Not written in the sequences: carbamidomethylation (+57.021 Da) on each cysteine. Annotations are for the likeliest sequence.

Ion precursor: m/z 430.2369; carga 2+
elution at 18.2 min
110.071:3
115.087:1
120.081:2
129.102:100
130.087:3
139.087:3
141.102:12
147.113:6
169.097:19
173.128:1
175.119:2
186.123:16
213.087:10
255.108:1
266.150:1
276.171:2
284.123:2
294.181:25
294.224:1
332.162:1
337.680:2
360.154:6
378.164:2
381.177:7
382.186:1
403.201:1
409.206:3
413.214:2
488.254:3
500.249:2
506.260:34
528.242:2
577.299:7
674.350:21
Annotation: 129.10 -> y1-H2O+; 506.26 -> y4+; 294.18 -> y2+; 674.35 -> y6+; 169.10 -> b2-NH3+; 186.12 -> b2+; 213.09 -> PD internal; 381.18 -> PAPD internal; 577.30 -> y5+; 147.11 -> y1+; 360.15 -> PDF internal; 409.21 -> y3+; 130.09 -> y1-NH3+; 488.25 -> y4-H2O+; 528.24 -> PAPDF internal; 284.12 -> APD internal; 337.68 -> y6++; 120.08 -> F immonium; 276.17 -> y2-H2O+; 266.15 -> b3-NH3+
Top hit: GKPAPDFK (prob. 0.99)
Formula: C40H62N10O11 | Monoisotopic mass: 858.4600 Da | Precursor error: -0.8 ppm | Intensity explained: 89% | Bonds covered: 6 of 7 | Source protein: Peroxiredoxin-2 (PRDX2, P32119) | Protein positions: 9-16 | Measured neutral mass: 858.459 Da

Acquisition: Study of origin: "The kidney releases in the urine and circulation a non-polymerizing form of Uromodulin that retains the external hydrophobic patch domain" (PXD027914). The sample is from Homo sapiens. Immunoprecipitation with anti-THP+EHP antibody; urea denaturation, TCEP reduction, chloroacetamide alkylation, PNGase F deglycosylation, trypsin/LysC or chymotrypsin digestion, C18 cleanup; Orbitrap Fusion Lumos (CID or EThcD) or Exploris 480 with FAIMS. Sample conditions: material: urine; method: Orbitrap Exploris 480, FAIMS 3 compensation voltages, 180 min gradient. Proteolysis: trypsin. Peptides were fragmented with HCD.